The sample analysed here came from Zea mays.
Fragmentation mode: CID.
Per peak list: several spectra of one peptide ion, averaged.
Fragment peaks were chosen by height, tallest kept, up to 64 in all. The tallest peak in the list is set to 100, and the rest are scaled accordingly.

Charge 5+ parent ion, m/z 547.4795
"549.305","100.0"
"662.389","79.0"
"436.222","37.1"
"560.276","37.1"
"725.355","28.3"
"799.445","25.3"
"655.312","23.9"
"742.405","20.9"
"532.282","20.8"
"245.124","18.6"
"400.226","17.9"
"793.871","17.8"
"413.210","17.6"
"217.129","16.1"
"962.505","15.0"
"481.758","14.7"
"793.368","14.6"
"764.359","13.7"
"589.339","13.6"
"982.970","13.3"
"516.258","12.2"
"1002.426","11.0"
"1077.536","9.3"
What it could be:
1. PFAPFPIHQLHQNEDYHILFNR, secure, 99%
Mods: none | Elemental formula: C129H181N35O32 | Matched intensity: 90% | Backbone bonds with an ion: 11 of 21
Assigned peaks: 436.222 is y3, 549.305 is y4, 662.389 is y5, 799.445 is y6, 400.226 is y6++, 962.505 is y7, 481.758 is y7++, 1077.536 is y8, 793.368 is y12++, 655.312 is y15+++, 725.355 is y17+++, 245.124 is b2, 413.210 is b4, 560.276 is b5, 532.282 is y4-NH3, 217.129 is a2, 516.258 is int. HQLH, 589.339 is int. PIHQL, 793.871 is y12++ M+1